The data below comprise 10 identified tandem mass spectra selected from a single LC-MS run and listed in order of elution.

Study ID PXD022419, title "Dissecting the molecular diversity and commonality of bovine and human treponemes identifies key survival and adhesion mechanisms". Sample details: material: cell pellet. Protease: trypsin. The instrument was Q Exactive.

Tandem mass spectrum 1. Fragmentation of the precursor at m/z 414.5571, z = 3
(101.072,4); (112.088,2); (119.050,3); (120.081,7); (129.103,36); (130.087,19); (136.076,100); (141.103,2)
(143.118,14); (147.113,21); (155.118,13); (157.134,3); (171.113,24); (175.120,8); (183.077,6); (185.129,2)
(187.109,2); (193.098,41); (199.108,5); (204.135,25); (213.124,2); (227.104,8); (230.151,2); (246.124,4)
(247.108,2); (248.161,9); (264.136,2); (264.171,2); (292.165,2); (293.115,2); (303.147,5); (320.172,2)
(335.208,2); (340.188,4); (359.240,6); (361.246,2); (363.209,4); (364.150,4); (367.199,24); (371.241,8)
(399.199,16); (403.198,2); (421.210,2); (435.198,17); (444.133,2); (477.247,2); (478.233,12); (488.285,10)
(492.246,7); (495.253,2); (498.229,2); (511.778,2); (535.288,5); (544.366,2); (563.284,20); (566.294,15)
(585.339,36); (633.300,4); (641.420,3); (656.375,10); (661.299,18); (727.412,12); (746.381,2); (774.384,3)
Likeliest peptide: KYEAAIAQYGK
ID confidence: secure, 99%
Competing matches: -
Precursor mass error: +3.4 ppm
Fragment annotation: 101.072 -> Imm-Q; 129.103 -> y1-H2O; 130.087 -> y1-NH3; 136.076 -> Imm-Y; 147.113 -> y1; 157.134 -> internal AI-CO; 185.129 -> internal AI; 187.109 -> y2-NH3; 204.135 -> y2; 264.171 -> a2; 292.165 -> b2; 293.115 -> internal YE; 364.150 -> internal YEA; 367.199 -> y3; 403.198 -> b3-H2O; 421.210 -> b3; 477.247 -> y4-H2O; 478.233 -> y4-NH3; 492.246 -> b4; 495.253 -> y4; 535.288 -> a5; 563.284 -> b5; 566.294 -> y5
Likely interfering peptide: VAAPEIAR [z=2] - 171.113 -> b2; 175.120 -> y1; 359.240 -> y3; 488.285 -> y4; 585.339 -> y5; 656.375 -> y6; 727.412 -> y7

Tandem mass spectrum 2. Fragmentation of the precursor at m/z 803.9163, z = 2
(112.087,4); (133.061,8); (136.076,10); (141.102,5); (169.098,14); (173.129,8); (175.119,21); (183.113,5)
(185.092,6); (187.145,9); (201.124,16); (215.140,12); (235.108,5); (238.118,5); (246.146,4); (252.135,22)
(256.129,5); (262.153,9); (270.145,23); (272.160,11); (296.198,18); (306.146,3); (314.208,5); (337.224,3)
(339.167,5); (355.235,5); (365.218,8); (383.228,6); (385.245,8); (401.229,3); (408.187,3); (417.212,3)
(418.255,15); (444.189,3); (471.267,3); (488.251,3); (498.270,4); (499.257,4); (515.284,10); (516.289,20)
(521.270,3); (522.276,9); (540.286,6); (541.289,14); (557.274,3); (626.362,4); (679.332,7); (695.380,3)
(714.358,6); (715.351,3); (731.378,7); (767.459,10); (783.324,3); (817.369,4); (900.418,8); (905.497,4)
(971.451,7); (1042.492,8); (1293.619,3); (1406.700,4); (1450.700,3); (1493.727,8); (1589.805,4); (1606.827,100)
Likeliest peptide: ISLAYAAGEPTDSRR
ID confidence: secure, 99%
Competing matches: -
Precursor mass error: +4.3 ppm
Fragment annotation: 112.087 -> Imm-R-NH3; 136.076 -> Imm-Y; 173.129 -> a2; 175.119 -> y1; 183.113 -> b2-H2O; 201.124 -> b2; 272.160 -> internal SLA; 296.198 -> b3-H2O; 306.146 -> internal AYA; 314.208 -> b3; 385.245 -> b4; 401.229 -> y3-NH3; 418.255 -> y3; 714.358 -> y6-NH3; 731.378 -> y6; 900.418 -> y8-NH3; 971.451 -> y9-NH3; 1042.492 -> y10-NH3; 1293.619 -> y12; 1406.700 -> y13; 1493.727 -> y14; 1606.827 -> p

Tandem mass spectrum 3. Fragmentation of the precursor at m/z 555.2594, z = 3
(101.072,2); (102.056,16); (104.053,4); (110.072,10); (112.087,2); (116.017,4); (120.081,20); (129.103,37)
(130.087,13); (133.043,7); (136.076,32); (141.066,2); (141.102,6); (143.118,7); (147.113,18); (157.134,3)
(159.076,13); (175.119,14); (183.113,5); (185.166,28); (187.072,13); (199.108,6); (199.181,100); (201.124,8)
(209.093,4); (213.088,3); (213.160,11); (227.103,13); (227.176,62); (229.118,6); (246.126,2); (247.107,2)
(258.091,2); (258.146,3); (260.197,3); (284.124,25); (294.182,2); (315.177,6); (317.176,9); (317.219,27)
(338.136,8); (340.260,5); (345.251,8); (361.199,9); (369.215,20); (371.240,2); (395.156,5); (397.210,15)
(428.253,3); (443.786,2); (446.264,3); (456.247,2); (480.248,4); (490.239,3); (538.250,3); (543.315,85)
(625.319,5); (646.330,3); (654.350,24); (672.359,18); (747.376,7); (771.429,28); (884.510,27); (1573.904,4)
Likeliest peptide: APC(cam)SVC(cam)IETGVEWR
ID confidence: probable, 90%
Competing matches: -
Precursor mass error: +4.2 ppm
Fragment annotation: 102.056 -> Imm-E; 112.087 -> Imm-R-NH3; 133.043 -> Imm-C(cam); 141.102 -> a2; 175.119 -> y1; 361.199 -> y2; 490.239 -> y3; 646.330 -> y5; 747.376 -> y6

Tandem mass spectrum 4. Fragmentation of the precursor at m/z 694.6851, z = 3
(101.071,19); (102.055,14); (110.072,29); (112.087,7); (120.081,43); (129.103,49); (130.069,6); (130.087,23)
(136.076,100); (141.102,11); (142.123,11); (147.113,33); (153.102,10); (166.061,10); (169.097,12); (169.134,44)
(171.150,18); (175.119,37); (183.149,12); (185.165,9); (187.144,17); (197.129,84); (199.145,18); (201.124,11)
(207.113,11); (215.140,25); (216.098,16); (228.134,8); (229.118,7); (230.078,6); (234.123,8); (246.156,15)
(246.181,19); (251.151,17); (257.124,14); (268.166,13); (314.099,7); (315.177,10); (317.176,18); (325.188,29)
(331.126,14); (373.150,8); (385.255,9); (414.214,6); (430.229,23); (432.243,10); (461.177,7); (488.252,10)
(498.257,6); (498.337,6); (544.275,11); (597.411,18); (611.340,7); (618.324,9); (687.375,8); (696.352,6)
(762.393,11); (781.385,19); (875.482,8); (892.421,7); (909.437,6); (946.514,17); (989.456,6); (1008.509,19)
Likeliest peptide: IHYYEGYPM(ox)TDVVLPIR
ID confidence: probable, 90%
Competing matches: -
Precursor mass error: +2.0 ppm
Fragment annotation: 102.055 -> Imm-E; 110.072 -> Imm-H; 112.087 -> Imm-R-NH3; 136.076 -> Imm-Y; 175.119 -> y1; 251.151 -> b2; 385.255 -> y3; 414.214 -> b3; 498.337 -> y4; 597.411 -> y5

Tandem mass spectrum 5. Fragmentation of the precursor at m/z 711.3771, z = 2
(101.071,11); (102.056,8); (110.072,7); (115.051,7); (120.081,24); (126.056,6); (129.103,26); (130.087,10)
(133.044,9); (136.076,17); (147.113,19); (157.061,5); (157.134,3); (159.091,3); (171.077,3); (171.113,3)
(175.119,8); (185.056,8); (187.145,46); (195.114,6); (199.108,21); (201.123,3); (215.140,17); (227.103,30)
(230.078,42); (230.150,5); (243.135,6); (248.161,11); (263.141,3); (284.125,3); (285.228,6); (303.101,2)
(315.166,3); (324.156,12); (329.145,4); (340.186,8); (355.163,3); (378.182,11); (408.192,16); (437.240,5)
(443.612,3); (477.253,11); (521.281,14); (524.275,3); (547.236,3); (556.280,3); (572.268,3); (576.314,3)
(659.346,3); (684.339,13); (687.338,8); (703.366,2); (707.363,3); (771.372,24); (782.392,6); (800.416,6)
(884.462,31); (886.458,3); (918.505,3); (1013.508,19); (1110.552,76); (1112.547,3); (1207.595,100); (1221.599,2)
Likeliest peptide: TLPPELSYLC(cam)TK
ID confidence: secure, 99%
Competing matches: -
Precursor mass error: +8.7 ppm
Fragment annotation: 102.056 -> Imm-E; 129.103 -> y1-H2O; 130.087 -> y1-NH3; 133.044 -> Imm-C(cam); 136.076 -> Imm-Y; 147.113 -> y1; 187.145 -> a2; 195.114 -> internal PP; 199.108 -> internal PE-CO; 201.123 -> internal LS; 215.140 -> b2; 227.103 -> internal PE; 230.150 -> y2-H2O; 243.135 -> internal EL; 248.161 -> y2; 324.156 -> internal PPE; 340.186 -> internal PEL; 408.192 -> y3; 437.240 -> internal LPPE; 521.281 -> y4; 524.275 -> internal PPELS; 684.339 -> y5; 687.338 -> internal PPELSY; 703.366 -> internal PELSYL; 771.372 -> y6; 884.462 -> y7; 1013.508 -> y8; 1110.552 -> y9; 1207.595 -> y10

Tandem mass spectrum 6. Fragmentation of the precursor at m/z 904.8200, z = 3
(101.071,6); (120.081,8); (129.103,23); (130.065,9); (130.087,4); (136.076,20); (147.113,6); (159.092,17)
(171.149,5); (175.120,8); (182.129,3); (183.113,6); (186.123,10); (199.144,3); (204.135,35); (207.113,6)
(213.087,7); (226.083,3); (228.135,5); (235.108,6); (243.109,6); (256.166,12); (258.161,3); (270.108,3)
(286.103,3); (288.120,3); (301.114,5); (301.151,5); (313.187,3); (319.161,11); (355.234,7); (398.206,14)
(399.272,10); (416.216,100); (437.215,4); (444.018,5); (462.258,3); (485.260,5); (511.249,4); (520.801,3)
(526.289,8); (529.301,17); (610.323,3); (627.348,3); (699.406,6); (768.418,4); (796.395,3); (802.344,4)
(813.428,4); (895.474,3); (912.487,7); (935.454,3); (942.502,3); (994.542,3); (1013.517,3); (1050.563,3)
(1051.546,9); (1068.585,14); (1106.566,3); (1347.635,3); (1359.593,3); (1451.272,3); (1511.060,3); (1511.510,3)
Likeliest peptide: QVGKDVWVVGVVVNQYNEGLLPDGK
ID confidence: secure, 99%
Competing matches: -
Precursor mass error: +3.6 ppm
Fragment annotation: 101.071 -> a1; 129.103 -> y1-H2O; 130.087 -> y1-NH3; 136.076 -> Imm-Y; 147.113 -> y1; 159.092 -> Imm-W; 171.149 -> internal VV-CO; 186.123 -> y2-H2O; 199.144 -> internal VV; 204.135 -> y2; 213.087 -> internal PD; 228.135 -> b2; 243.109 -> internal NQ; 256.166 -> internal VVG; 270.108 -> internal PDG; 301.114 -> internal NEG; 301.151 -> y3-H2O; 313.187 -> internal VVN; 319.161 -> y3; 355.234 -> internal VVGV; 398.206 -> y4-H2O; 416.216 -> y4; 511.249 -> b5-NH3; 526.289 -> b10-NH3 2+; 529.301 -> y5; 610.323 -> b6-NH3; 627.348 -> b6; 699.406 -> y7; 796.395 -> b7-NH3; 813.428 -> b7; 895.474 -> b8-NH3; 994.542 -> b9-NH3; 1068.585 -> b10

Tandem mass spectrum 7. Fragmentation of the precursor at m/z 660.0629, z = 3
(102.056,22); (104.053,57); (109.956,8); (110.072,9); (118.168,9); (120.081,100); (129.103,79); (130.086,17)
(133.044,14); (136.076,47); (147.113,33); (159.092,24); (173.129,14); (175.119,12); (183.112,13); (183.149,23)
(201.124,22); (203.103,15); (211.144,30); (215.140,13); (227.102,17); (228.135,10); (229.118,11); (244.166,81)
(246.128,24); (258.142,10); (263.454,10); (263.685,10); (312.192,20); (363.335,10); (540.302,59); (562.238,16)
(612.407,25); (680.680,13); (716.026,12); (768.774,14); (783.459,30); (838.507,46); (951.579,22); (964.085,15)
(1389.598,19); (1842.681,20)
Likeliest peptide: KGITVLPEIMIPLTIDPK
ID confidence: probable, 90%
Competing matches: -
Precursor mass error: +4.3 ppm
Fragment annotation: 102.056 -> Imm-E; 104.053 -> Imm-M; 129.103 -> y1-H2O; 130.086 -> y1-NH3; 147.113 -> y1; 244.166 -> y2; 312.192 -> internal PLT; 540.302 -> internal PLTID; 612.407 -> b6; 783.459 -> y7; 838.507 -> b8; 951.579 -> b9

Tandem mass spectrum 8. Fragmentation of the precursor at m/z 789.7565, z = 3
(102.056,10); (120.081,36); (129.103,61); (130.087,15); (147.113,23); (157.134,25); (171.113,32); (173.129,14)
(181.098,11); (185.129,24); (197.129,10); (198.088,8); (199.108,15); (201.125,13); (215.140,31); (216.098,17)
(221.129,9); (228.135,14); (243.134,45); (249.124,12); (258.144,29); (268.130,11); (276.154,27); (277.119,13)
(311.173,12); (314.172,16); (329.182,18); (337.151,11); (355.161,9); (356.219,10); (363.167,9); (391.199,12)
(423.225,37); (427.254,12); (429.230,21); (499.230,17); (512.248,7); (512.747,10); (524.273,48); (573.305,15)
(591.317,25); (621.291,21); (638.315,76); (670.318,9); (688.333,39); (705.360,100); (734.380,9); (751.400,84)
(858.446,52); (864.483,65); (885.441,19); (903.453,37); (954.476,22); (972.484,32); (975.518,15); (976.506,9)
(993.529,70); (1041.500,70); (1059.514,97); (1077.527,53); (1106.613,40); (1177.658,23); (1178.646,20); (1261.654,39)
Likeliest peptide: KFDTVNPTSSLALEILNTFEK
ID confidence: secure, 99%
Competing matches: -
Precursor mass error: +4.5 ppm
Fragment annotation: 102.056 -> Imm-E; 120.081 -> Imm-F; 129.103 -> y1-H2O; 130.087 -> y1-NH3; 147.113 -> y1; 157.134 -> internal LA-CO; 171.113 -> internal PT-CO; 173.129 -> internal TV-CO; 181.098 -> internal PT-H2O; 185.129 -> internal LA; 198.088 -> internal NT-H2O; 199.108 -> internal PT; 201.125 -> internal TV; 215.140 -> internal LE-CO; 216.098 -> internal NT; 221.129 -> internal TF-CO; 228.135 -> internal LN; 243.134 -> internal LE; 249.124 -> internal TF; 258.144 -> y2-H2O; 276.154 -> y2; 277.119 -> internal FE; 311.173 -> internal VNP; 314.172 -> internal ALE; 329.182 -> internal LNT; 356.219 -> internal LEI; 363.167 -> internal NTF; 391.199 -> b3; 423.225 -> y3; 427.254 -> internal LALE; 524.273 -> y4; 573.305 -> b5-H2O; 591.317 -> b5; 621.291 -> y5-NH3; 638.315 -> y5; 688.333 -> b6-NH3; 705.360 -> b6; 734.380 -> y6-NH3; 751.400 -> y6; 864.483 -> y7; 885.441 -> b8-H2O; 903.453 -> b8; 972.484 -> b9-H2O; 975.518 -> y8-H2O; 976.506 -> y8-NH3; 993.529 -> y8; 1059.514 -> b10-H2O; 1077.527 -> b10; 1106.613 -> y9; 1177.658 -> y10; 1261.654 -> b12

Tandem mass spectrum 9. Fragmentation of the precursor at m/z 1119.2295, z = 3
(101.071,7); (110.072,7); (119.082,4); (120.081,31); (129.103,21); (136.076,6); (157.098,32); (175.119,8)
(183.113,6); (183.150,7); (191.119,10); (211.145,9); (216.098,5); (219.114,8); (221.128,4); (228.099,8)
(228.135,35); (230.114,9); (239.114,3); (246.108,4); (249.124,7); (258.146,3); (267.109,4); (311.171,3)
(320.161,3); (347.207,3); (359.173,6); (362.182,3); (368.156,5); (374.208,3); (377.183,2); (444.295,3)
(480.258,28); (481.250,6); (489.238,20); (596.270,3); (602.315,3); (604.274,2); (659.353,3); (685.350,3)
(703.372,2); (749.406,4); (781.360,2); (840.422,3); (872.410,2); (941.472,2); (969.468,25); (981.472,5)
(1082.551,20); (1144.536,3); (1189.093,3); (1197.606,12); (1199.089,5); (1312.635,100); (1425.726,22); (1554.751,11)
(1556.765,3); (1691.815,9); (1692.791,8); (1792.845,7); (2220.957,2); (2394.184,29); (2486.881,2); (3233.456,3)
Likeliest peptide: GVAFTQSSAIPLYDLTHEIPAYSIWDAAYR
ID confidence: probable, 90%
Competing matches: -
Precursor mass error: +3.2 ppm
Fragment annotation: 101.071 -> Imm-Q; 110.072 -> Imm-H; 120.081 -> Imm-F; 129.103 -> a2; 136.076 -> Imm-Y; 157.098 -> b2; 175.119 -> y1; 183.150 -> internal IP-CO; 191.119 -> internal AF-CO; 211.145 -> internal IP; 216.098 -> internal QS; 219.114 -> internal AF; 221.128 -> internal FT-CO; 228.099 -> internal SSA-H2O; 228.135 -> b3; 230.114 -> internal TQ; 239.114 -> internal TH; 246.108 -> internal SSA; 249.124 -> internal FT; 267.109 -> internal HE; 320.161 -> internal AFT; 359.173 -> internal FTQ-H2O; 368.156 -> internal THE; 374.208 -> internal PLY; 377.183 -> internal FTQ; 480.258 -> y4; 489.238 -> internal PLYD; 602.315 -> internal PLYDL; 703.372 -> internal PLYDLT; 781.360 -> y6; 981.472 -> y8; 1144.536 -> y9; 1189.093 -> y20-NH3 2+; 1197.606 -> y20 2+; 1312.635 -> y11; 1425.726 -> y12; 1554.751 -> y13; 1691.815 -> y14; 1792.845 -> y15; 2394.184 -> y20

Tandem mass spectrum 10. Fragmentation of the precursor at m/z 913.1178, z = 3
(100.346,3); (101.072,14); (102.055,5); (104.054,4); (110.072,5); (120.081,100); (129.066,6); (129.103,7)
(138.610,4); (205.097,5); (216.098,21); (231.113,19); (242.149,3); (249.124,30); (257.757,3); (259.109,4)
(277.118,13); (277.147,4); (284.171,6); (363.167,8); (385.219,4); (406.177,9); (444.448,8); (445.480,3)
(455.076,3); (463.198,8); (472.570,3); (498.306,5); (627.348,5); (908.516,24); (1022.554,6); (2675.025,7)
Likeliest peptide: EFFGASQLSQFMDQVNPLAELTHK
ID confidence: probable, 90%
Competing matches: -
Precursor mass error: +3.6 ppm
Fragment annotation: 101.072 -> Imm-Q; 102.055 -> a1; 104.054 -> Imm-M; 110.072 -> Imm-H; 120.081 -> Imm-F; 129.066 -> internal GA; 129.103 -> y1-H2O; 205.097 -> internal FG; 216.098 -> internal SQ; 242.149 -> internal QL; 249.124 -> a2; 259.109 -> b2-H2O; 277.118 -> b2; 284.171 -> y2; 363.167 -> internal SQF; 385.219 -> y3; 406.177 -> b3-H2O; 463.198 -> b4-H2O; 498.306 -> y4; 627.348 -> y5; 908.516 -> y8; 1022.554 -> y9